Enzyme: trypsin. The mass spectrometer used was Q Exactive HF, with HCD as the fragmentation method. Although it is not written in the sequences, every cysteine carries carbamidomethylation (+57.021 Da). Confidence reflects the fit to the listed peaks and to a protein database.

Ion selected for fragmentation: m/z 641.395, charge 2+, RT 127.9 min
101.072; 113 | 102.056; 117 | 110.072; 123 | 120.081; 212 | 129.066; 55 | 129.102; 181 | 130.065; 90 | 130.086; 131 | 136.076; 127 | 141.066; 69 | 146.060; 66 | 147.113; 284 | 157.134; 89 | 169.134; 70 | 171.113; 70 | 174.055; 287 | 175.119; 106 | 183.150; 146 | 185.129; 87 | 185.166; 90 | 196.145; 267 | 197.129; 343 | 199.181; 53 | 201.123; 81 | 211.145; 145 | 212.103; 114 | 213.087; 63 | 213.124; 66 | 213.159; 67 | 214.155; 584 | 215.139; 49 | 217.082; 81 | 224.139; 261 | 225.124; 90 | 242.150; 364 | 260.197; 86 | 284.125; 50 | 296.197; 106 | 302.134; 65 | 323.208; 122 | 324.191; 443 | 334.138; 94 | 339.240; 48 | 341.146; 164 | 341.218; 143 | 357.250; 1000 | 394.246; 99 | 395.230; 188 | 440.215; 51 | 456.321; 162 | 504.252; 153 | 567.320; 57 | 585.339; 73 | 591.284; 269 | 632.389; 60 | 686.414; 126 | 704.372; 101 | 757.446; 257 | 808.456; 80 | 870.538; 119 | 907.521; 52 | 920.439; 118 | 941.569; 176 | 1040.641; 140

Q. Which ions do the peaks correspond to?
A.
* 101.072 = a1
* 102.056 = E immonium
* 129.102 = y1-H2O
* 130.086 = y1-NH3
* 147.113 = y1
* 157.134 = int AL-CO
* 169.134 = int VP-CO
* 171.113 = int VA
* 183.150 = int PL-CO
* 185.129 = int AL
* 185.166 = int LV-CO
* 197.129 = int VP
* 211.145 = int PL
* 213.159 = int LV
* 214.155 = a2
* 224.139 = b2-H2O
* 225.124 = b2-NH3
* 242.150 = b2
* 260.197 = y2
* 284.125 = int ATE-H2O
* 302.134 = int ATE
* 323.208 = b3-H2O
* 324.191 = b3-NH3
* 339.240 = y3-H2O
* 341.218 = b3
* 357.250 = y3
* 394.246 = b4-H2O
* 395.230 = b4-NH3
* 456.321 = y4
* 632.389 = p-H2O^2
* 686.414 = y6
* 757.446 = y7
* 808.456 = b8-H2O
* 870.538 = y8
* 907.521 = b9-H2O
* 941.569 = y9
* 1040.641 = y10

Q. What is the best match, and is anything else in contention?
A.
  QLVALATEVPLK - secure, 99%